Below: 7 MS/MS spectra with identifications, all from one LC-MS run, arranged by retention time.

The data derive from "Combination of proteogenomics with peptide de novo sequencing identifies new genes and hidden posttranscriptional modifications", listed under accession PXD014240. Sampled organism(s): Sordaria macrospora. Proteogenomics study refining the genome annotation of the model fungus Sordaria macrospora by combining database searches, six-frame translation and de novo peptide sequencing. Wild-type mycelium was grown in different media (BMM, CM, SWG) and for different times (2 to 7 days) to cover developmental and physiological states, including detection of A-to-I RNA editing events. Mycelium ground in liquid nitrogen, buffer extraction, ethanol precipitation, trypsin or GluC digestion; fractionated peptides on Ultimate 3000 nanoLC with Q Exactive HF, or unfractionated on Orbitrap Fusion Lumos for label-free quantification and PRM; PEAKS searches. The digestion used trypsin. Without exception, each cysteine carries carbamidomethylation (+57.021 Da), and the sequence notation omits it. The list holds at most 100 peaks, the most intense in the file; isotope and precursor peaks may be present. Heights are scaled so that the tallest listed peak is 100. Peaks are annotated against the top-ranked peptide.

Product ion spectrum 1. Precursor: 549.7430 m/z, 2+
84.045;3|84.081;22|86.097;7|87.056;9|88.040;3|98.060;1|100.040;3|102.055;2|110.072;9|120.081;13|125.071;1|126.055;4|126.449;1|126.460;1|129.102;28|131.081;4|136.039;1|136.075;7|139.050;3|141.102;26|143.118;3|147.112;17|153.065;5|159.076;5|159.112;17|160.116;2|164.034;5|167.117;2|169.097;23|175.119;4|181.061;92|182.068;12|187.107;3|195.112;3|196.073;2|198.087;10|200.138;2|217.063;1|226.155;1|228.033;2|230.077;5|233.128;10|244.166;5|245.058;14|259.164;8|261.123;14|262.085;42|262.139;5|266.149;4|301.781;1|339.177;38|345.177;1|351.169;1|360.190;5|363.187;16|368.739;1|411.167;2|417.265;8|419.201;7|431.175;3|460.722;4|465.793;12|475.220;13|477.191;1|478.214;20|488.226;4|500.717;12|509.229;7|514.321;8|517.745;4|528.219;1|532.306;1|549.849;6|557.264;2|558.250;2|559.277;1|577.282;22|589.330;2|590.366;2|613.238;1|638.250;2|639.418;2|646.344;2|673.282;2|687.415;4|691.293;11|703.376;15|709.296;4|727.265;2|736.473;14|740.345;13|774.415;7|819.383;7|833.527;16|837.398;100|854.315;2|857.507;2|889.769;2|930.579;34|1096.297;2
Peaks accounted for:
| m/z | ion |
|---|---|
| 147.112 | y1 +K |
| 262.139 | y2 +D |
| 363.187 | y3 +T |
| 478.214 | y4 +D |
| 577.282 | y5 +V |
| 740.345 | y6 +Y |
| 837.398 | y7 +P |
| 419.201 | y7++ |
| 262.085 | b2 +NM[Oxidation] |
| 129.102 | y1-H2O |
| 345.177 | y3-H2O |
| 559.277 | y5-H2O |
| 819.383 | y7-H2O |
| 198.087 | b2-CH4SO |
| 245.058 | b2-NH3 |
| 87.056 | a1 |
| 517.745 | p-CH4SO++ |
| 360.190 | internal-PYV |
| 431.175 | internal-VDTD |
| 475.220 | internal-PYVD |
| 691.293 | internal-PYVDTD |
| 84.081 | imm. K-NH3 |
| 88.040 | imm. D |
| 136.075 | imm. Y |
Hits:
1) NM[Oxidation]PYVDTDK (0.99)

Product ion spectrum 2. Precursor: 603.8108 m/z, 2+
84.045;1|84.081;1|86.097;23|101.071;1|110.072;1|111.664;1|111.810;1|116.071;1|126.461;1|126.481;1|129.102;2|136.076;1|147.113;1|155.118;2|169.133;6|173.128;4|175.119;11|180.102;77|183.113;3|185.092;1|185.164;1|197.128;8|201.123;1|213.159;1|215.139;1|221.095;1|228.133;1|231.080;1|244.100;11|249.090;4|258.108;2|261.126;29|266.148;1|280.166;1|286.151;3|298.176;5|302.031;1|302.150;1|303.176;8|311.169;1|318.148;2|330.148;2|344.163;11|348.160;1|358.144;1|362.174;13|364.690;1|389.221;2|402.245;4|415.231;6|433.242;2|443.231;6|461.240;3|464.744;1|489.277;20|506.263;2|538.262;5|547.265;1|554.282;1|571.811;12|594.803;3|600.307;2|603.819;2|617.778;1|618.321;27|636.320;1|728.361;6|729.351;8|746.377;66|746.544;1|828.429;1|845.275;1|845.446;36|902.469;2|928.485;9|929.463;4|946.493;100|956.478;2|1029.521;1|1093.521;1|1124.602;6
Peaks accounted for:
| m/z | ion |
|---|---|
| 175.119 | y1 +R |
| 303.176 | y2 +Q |
| 402.245 | y3 +V |
| 489.277 | y4 +S |
| 618.321 | y5 +E |
| 746.377 | y6 +Q |
| 845.446 | y7 +V |
| 946.493 | y8 +T |
| 1093.521 | y9 +M[Oxidation] |
| 547.265 | y9++ |
| 261.126 | b2 +LM[Oxidation] |
| 362.174 | b3 +T |
| 461.240 | b4 +V |
| 286.151 | y2-NH3 |
| 600.307 | y5-H2O |
| 728.361 | y6-H2O |
| 729.351 | y6-NH3 |
| 364.690 | y6-H2O++ |
| 928.485 | y8-H2O |
| 929.463 | y8-NH3 |
| 464.744 | y8-H2O++ |
| 538.262 | y9-H2O++ |
| 197.128 | b2-CH4SO |
| 298.176 | b3-CH4SO |
| 344.163 | b3-H2O |
| 443.231 | b4-H2O |
| 571.811 | p-CH4SO++ |
| 594.803 | p-H2O++ |
| 173.128 | internal-TV-CO |
| 183.113 | internal-TV-H2O |
| 201.123 | internal-TV |
| 221.095 | internal-M[Oxidation]T-CO |
| 228.133 | internal-VQ |
| 231.080 | internal-M[Oxidation]T-H2O |
| 249.090 | internal-M[Oxidation]T |
| 258.108 | internal-QE |
| 330.148 | internal-M[Oxidation]TV-H2O |
| 348.160 | internal-M[Oxidation]TV |
| 84.045 | imm. E-H2O |
| 86.097 | imm. L/I |
| 101.071 | imm. Q |
Hits:
1) LM[Oxidation]TVQESVQR (0.99)

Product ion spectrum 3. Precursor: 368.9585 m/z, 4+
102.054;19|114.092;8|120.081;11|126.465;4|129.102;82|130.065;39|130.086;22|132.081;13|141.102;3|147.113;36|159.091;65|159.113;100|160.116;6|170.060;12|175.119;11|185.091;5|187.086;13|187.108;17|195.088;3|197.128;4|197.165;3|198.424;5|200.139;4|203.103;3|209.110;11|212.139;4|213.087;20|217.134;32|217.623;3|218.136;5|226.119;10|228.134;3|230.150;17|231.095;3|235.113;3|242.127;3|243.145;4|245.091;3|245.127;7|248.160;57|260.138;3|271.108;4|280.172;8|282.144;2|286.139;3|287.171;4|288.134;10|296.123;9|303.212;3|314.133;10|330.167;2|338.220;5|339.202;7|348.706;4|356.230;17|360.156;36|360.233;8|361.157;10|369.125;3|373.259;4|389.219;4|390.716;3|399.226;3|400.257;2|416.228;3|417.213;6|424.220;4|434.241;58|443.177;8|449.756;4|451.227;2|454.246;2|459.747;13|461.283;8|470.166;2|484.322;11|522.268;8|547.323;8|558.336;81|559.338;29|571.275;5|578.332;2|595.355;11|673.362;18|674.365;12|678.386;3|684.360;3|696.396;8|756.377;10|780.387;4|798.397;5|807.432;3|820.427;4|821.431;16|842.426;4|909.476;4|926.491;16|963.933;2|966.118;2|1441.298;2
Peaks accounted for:
| m/z | ion |
|---|---|
| 147.113 | y1 +K |
| 248.160 | y2 +T |
| 434.241 | y3 +W |
| 217.623 | y3++ |
| 547.323 | y4 +I |
| 243.145 | b2 +KN |
| 356.230 | b3 +L |
| 484.322 | b4 +K |
| 696.396 | b6 +PD |
| 348.706 | b6++ |
| 399.226 | b7++ +T |
| 926.491 | b8 +E |
| 129.102 | y1-H2O |
| 130.086 | y1-NH3 |
| 230.150 | y2-H2O |
| 416.228 | y3-H2O |
| 417.213 | y3-NH3 |
| 209.110 | y3-NH3++ |
| 226.119 | b2-NH3 |
| 338.220 | b3-H2O |
| 339.202 | b3-NH3 |
| 678.386 | b6-H2O |
| 390.716 | b7-NH3++ |
| 909.476 | b8-NH3 |
| 296.123 | internal-PDT-H2O |
| 314.133 | internal-PDT |
| 443.177 | internal-PDTE |
| 102.054 | imm. E |
| 159.091 | imm. W |
Hits:
1) KNLKPDTEIWTK (0.99)
Probable second peptide in the scan: SVPFDPTGKR, 3+, precursor 368.53. Ions: y1 175.119, b2 187.108, y2 303.212, y3 360.233, y4 461.283, y5 558.336, y6 673.362, y7 820.427

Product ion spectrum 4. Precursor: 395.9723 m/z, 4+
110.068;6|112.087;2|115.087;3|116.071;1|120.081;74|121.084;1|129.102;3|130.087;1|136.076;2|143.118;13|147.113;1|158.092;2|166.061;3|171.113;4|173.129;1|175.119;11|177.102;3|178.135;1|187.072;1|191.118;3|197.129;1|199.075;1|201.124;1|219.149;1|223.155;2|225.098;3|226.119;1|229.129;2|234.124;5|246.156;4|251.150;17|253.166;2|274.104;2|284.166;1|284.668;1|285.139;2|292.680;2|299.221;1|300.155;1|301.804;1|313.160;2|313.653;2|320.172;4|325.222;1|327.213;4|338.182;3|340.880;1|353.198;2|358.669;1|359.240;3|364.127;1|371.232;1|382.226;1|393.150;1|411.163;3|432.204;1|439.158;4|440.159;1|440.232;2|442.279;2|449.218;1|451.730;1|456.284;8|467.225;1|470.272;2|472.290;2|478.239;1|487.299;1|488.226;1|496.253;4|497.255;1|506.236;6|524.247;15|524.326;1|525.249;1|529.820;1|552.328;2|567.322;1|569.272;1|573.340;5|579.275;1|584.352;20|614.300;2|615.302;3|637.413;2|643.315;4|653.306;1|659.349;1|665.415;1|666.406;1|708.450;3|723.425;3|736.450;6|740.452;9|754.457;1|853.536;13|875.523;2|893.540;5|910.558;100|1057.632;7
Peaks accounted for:
| m/z | ion |
|---|---|
| 175.119 | y1 +R |
| 246.156 | y2 +A |
| 359.240 | y3 +L |
| 487.299 | y4 +Q |
| 584.352 | y5 +P |
| 292.680 | y5++ |
| 740.452 | y6 +R |
| 853.536 | y7 +L |
| 910.558 | y8 +G |
| 1057.632 | y9 +F |
| 251.150 | b2 +LH |
| 338.182 | b3 +S |
| 467.225 | b4 +E |
| 524.247 | b5 +G |
| 158.092 | y1-NH3 |
| 229.129 | y2-NH3 |
| 470.272 | y4-NH3 |
| 567.322 | y5-NH3 |
| 284.166 | y5-NH3++ |
| 723.425 | y6-NH3 |
| 893.540 | y8-NH3 |
| 320.172 | b3-H2O |
| 449.218 | b4-H2O |
| 506.236 | b5-H2O |
| 653.306 | b6-H2O |
| 223.155 | a2 |
| 496.253 | a5 |
| 143.118 | internal-GL-CO |
| 171.113 | internal-GL |
| 187.072 | internal-EG |
| 225.098 | internal-HS |
| 226.119 | internal-PQ |
| 274.104 | internal-SEG |
| 327.213 | internal-GLR |
| 411.163 | internal-HSEG |
| 112.087 | imm. R-NH3 |
| 120.081 | imm. F |
| 121.084 | imm. F M+1 |
| 497.255 | a5 M+1 |
| 525.249 | b5 M+1 |
Hits:
1) LHSEGFGLRPQLAR (0.99)

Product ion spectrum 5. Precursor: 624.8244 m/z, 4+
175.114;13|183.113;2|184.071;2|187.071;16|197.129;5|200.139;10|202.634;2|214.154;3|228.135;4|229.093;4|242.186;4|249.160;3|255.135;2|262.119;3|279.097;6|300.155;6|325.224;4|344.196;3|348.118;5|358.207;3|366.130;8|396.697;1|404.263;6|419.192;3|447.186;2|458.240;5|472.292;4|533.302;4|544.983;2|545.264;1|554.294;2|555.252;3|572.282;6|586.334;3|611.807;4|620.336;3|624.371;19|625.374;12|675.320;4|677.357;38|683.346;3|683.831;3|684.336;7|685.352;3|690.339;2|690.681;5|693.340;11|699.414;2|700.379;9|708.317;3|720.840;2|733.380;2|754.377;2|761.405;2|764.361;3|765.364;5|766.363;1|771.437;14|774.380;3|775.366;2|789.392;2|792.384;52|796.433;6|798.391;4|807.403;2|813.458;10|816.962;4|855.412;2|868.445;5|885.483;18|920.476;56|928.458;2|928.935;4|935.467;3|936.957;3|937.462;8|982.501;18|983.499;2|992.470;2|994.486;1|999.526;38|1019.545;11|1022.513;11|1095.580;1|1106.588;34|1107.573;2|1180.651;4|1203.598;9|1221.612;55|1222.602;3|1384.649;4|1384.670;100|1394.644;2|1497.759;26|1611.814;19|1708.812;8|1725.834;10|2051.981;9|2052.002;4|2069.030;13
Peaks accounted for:
| m/z | ion |
|---|---|
| 404.263 | y3 +TKR |
| 202.634 | y3++ |
| 533.302 | y4 +E |
| 620.336 | y5 +S |
| 677.357 | y6 +G |
| 792.384 | y7 +D |
| 396.697 | y7++ |
| 920.476 | y8 +K |
| 1019.545 | y9 +V |
| 1106.588 | y10 +S |
| 1221.612 | y11 +D |
| 1384.670 | y12 +Y |
| 1497.759 | y13 +L |
| 1611.814 | y14 +N |
| 1725.834 | y15 +N |
| 936.957 | y16++ +F |
| 2069.030 | y18 +PV |
| 690.339 | y18+++ |
| 187.071 | b2 +DA |
| 300.155 | b3 +L |
| 771.437 | b7 |
| 885.483 | b8 +N |
| 999.526 | b9 +N |
| 982.501 | b18++ |
| 774.380 | y7-H2O |
| 775.366 | y7-NH3 |
| 1203.598 | y11-H2O |
| 683.831 | y12-H2O++ |
| 684.336 | y12-NH3++ |
| 1708.812 | y15-NH3 |
| 928.458 | y16-NH3++ |
| 2052.002 | y18-NH3 |
| 868.445 | b8-NH3 |
| 1095.580 | b10-NH3 |
| 197.129 | internal-PV |
| 200.139 | internal-NL-CO |
| 228.135 | internal-NL |
| 229.093 | internal-NN |
| 242.186 | internal-LK |
| 262.119 | internal-FN |
| 279.097 | internal-YD |
| 325.224 | internal-KPV |
| 344.196 | internal-PVF |
| 348.118 | internal-YDS-H2O |
| 366.130 | internal-YDS |
| 458.240 | internal-PVFN |
| 472.292 | internal-KPVF |
| 572.282 | internal-PVFNN |
Hits:
1) DALKPVFNNLYDSVKDGSETKR (0.99)

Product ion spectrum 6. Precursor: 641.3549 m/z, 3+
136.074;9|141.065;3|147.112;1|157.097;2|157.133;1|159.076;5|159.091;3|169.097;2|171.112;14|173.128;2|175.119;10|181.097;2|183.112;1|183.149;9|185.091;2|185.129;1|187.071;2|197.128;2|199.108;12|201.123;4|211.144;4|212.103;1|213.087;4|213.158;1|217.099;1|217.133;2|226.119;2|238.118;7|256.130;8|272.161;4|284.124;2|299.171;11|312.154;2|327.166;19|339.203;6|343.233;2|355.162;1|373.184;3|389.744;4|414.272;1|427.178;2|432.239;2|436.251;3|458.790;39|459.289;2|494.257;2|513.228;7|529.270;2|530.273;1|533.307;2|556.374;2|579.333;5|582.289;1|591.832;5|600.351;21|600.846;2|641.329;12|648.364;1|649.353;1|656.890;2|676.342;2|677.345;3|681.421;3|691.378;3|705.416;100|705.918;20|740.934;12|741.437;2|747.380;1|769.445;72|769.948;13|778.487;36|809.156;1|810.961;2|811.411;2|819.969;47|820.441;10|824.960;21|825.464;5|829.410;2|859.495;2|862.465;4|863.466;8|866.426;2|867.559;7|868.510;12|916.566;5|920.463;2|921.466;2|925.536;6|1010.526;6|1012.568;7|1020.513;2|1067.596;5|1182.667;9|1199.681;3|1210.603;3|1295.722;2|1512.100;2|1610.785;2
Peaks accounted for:
| m/z | ion |
|---|---|
| 175.119 | y1 +R |
| 916.566 | y7 |
| 458.790 | y7++ |
| 1199.681 | y10 +PAD |
| 600.351 | y10++ |
| 656.890 | y11++ +I |
| 705.416 | y12++ +P |
| 740.934 | y13++ +A |
| 769.445 | y14++ +G |
| 819.969 | y15++ +T |
| 579.333 | y16+++ +P |
| 187.071 | b2 +AD |
| 284.124 | b3 +P |
| 513.228 | b6 +TGA |
| 1182.667 | y10-NH3 |
| 591.832 | y10-NH3++ |
| 810.961 | y15-H2O++ |
| 859.495 | y16-H2O++ |
| 159.076 | a2 |
| 256.130 | a3 |
| 169.097 | internal-AP |
| 171.112 | internal-PT-CO |
| 181.097 | internal-PT-H2O |
| 183.149 | internal-PI-CO |
| 185.091 | internal-DP-CO |
| 197.128 | internal-PV |
| 199.108 | internal-PT |
| 211.144 | internal-PI |
| 213.087 | internal-DP |
| 226.119 | internal-GAP |
| 327.166 | internal-PTGA |
| 339.203 | internal-GAPI |
| 494.257 | internal-PIPAD |
| 136.074 | imm. Y |
| 459.289 | y7++ M+1 |
| 705.918 | y12++ M+1 |
| 741.437 | y13++ M+1 |
| 769.948 | y14++ M+1 |
Hits:
1) ADPTGAPIPADLRLPVYR (0.99)

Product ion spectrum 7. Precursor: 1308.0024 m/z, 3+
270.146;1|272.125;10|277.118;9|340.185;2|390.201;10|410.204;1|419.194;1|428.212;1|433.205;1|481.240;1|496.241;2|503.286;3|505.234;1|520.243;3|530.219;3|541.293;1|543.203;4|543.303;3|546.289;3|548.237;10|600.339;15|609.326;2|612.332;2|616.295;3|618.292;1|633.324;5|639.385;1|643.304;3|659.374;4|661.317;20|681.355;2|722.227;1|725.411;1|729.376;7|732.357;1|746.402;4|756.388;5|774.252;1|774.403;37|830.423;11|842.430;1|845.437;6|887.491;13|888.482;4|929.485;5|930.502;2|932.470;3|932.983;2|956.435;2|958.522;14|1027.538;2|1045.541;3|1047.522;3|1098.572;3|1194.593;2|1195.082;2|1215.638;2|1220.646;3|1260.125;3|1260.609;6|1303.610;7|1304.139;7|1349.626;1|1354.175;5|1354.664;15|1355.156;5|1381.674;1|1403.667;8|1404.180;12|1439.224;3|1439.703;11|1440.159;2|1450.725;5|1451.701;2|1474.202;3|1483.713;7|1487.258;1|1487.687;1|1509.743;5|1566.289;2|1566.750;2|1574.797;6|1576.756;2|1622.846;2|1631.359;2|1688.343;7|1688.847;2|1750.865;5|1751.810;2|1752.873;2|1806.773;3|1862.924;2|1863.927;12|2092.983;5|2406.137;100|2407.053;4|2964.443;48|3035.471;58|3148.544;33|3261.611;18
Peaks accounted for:
| m/z | ion |
|---|---|
| 543.303 | y5 |
| 600.339 | y6 +G |
| 729.376 | y7 +E |
| 830.423 | y8 +T |
| 929.485 | y9 +V |
| 1220.646 | y11 +YK |
| 1450.725 | y13 +TE |
| 1750.865 | y16 +GKD |
| 1863.927 | y17 +I |
| 932.470 | y17++ |
| 2406.137 | y23 |
| 1260.125 | y24++ +I |
| 1354.175 | y26++ +TS |
| 1439.224 | y28++ +AV |
| 2964.443 | y29 +S |
| 3035.471 | y30 +A |
| 3148.544 | y31 +I |
| 1574.797 | y31++ |
| 3261.611 | y32 +L |
| 1631.359 | y32++ |
| 272.125 | b3 +DGV |
| 419.194 | b4 +F |
| 548.237 | b5 +E |
| 661.317 | b6 +L |
| 774.403 | b7 +L |
| 887.491 | b8 +I |
| 958.522 | b9 +A |
| 1045.541 | b10 +S |
| 1215.638 | b12 +AV |
| 1194.593 | y23-H2O++ |
| 1474.202 | y29-NH3++ |
| 1509.743 | y30-NH3++ |
| 1566.289 | y31-NH3++ |
| 1622.846 | y32-NH3++ |
| 530.219 | b5-H2O |
| 643.304 | b6-H2O |
| 756.388 | b7-H2O |
| 1027.538 | b10-H2O |
| 1098.572 | b11-H2O |
| 633.324 | a6 |
| 746.402 | a7 |
| 277.118 | internal-FE |
| 340.185 | internal-PLE |
| 390.201 | internal-FEL |
| 433.205 | internal-GVFE |
| 503.286 | internal-FELL |
| 543.203 | internal-PSEGGD |
Hits:
1) DGVFELLIASAVTSIPSEGGDIGKDTEYKVTEGPLEGK (0.99)